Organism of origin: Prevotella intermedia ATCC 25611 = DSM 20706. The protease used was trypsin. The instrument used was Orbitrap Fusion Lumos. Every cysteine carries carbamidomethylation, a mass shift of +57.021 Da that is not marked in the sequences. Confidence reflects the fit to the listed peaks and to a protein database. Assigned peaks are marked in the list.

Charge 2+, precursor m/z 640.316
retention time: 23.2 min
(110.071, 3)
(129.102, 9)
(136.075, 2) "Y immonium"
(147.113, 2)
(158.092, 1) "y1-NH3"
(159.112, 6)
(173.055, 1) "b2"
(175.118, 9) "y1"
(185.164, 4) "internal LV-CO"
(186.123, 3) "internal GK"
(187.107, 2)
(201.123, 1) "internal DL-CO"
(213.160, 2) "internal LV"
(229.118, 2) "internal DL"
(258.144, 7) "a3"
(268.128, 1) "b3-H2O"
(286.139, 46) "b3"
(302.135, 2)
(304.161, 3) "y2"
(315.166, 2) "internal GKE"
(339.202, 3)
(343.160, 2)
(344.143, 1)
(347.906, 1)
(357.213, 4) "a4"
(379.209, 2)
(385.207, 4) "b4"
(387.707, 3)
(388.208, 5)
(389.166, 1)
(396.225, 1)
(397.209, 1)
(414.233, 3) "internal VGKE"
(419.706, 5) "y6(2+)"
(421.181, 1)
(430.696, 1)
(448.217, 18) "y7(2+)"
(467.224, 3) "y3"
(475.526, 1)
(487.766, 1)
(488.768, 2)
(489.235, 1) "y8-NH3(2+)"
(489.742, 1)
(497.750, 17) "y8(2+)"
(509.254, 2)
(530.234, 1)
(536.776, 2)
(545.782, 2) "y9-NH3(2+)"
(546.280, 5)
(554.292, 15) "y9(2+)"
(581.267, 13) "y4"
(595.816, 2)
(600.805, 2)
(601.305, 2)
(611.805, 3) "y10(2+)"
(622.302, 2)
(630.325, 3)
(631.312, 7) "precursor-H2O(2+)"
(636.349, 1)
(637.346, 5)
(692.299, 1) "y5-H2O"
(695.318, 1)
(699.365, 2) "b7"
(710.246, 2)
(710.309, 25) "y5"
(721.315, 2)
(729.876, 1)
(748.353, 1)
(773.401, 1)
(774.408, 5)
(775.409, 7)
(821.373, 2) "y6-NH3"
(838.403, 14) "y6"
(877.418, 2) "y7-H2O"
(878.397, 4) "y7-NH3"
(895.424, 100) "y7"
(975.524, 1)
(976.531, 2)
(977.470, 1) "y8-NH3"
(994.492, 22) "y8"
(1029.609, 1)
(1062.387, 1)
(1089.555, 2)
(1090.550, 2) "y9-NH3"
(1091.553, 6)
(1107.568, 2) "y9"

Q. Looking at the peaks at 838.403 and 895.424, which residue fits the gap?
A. The observed gap, 57.021, agrees with the residue mass of glycine (G), 57.021.

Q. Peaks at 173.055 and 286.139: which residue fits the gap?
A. The difference is 113.084, which corresponds to leucine or isoleucine (L/I), residue mass 113.084.

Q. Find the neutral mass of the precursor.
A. It is 1278.617 Da, since (m/z − 1.00728) × 2 gives that value.

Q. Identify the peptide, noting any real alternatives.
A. GDLVGKENYER
Confidence in the match: 0.99
Close rivals: none